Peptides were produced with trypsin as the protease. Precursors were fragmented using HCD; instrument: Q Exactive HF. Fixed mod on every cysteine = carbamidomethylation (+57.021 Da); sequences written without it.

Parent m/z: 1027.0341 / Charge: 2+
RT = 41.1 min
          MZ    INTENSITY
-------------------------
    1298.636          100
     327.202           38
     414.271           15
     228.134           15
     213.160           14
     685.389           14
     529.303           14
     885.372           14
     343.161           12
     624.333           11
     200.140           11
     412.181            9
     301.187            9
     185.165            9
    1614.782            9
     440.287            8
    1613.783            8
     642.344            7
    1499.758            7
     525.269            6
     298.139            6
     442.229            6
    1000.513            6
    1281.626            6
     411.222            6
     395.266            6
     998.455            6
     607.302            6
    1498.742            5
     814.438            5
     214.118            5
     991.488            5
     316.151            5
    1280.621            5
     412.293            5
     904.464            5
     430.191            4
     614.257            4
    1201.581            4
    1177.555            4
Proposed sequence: IVNIDSIPSNWEGVDIGPK - confident, 99%
Monoisotopic mass: 2052.0528 Da | Precursor error: +0.4 ppm | Intensity explained: 83%
Peaks accounted for:
- y12, 1298.636
- b3, 327.202
- y4, 414.271
- NI internal, 228.134
- b2, 213.160
- y7, 685.389
- y5, 529.303
- NID internal, 343.161
- b6-H2O, 624.333
- NI-CO internal, 200.140
- y3, 301.187
- a2, 185.165
- y15 isotope, 1614.782
- b4, 440.287
- y15, 1613.783
- b6, 642.344
- IDS-H2O internal, 298.139
- VNID internal, 442.229
- y9, 1000.513
- y12-H2O isotope, 1281.626
- y14, 1498.742
- y8, 814.438
- VN internal, 214.118
- IDS internal, 316.151
- y12-H2O, 1280.621
- a4, 412.293
- NIDS internal, 430.191
- PSNWE internal, 614.257
- y11, 1201.581